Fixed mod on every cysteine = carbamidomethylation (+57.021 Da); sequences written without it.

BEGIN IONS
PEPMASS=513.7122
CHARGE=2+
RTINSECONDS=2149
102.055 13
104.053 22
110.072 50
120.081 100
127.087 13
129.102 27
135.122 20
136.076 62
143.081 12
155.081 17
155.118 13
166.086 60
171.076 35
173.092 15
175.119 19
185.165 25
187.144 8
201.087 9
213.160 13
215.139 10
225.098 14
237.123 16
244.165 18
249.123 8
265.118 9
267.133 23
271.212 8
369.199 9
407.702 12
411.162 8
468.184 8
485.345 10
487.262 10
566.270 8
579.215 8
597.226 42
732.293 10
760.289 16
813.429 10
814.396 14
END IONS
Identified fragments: 166.086 = y(1), 267.133 = y(2), 225.098 = b(2), 411.162 = b(4), 468.184 = b(5), 597.226 = b(6), 760.289 = b(7), 249.123 = y(2)-H2O, 579.215 = b(6)-H2O, 732.293 = a(7), 237.123 = int. YT-CO, 265.118 = int. YT, 102.055 = imm(E), 110.072 = imm(H), 120.081 = imm(F), 136.076 = imm(Y)
Candidate sequences:
1. HSDAGEYTF (99%)
Calculated mass: 1025.4090 Da; Precursor error: +0.8 ppm; Source protein: Titin (Ttn, A2ASS6); Residues: 3218-3226; Peptide ends: one end was not made by the enzyme

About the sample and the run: Taxon: Mus musculus. Sample details: treatment: pulsed SILAC heavy lysine diet. Proteins were proteolysed with trypsin. The method of fragmentation was HCD.